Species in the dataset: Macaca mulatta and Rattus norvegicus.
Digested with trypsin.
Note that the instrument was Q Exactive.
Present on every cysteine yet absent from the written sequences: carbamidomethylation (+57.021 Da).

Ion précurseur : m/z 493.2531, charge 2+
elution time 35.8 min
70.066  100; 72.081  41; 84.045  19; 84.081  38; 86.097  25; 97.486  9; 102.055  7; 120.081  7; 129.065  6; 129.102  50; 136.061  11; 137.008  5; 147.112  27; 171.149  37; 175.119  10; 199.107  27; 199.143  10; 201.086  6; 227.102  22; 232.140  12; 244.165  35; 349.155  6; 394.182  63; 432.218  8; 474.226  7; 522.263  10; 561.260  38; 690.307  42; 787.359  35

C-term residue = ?
Arginine, written R.

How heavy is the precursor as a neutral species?
Evaluating 2 × (m/z − 1.00728) gives 984.492 Da.

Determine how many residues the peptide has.
Residue count: 9.

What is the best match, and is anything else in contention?
VVPEEAEGR [confident, 99%]

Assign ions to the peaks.
175.119 y1, 232.140 y2, 432.218 y4, 561.260 y5, 690.307 y6, 787.359 y7, 394.182 y7^2+, 199.143 b2, 171.149 a2, 199.107 internal PE-28, 201.086 internal EA, 227.102 internal PE, 70.066 immonium P, 72.081 immonium V, 84.045 immonium E-18, 102.055 immonium E

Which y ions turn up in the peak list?
y1, y2, y4, y5, y6 and y7.

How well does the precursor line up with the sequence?
Calc. m/z 493.2511, error +4.1 ppm.

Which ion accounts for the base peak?
At m/z 70.066 the ion is immonium P, which denotes the immonium ion of proline.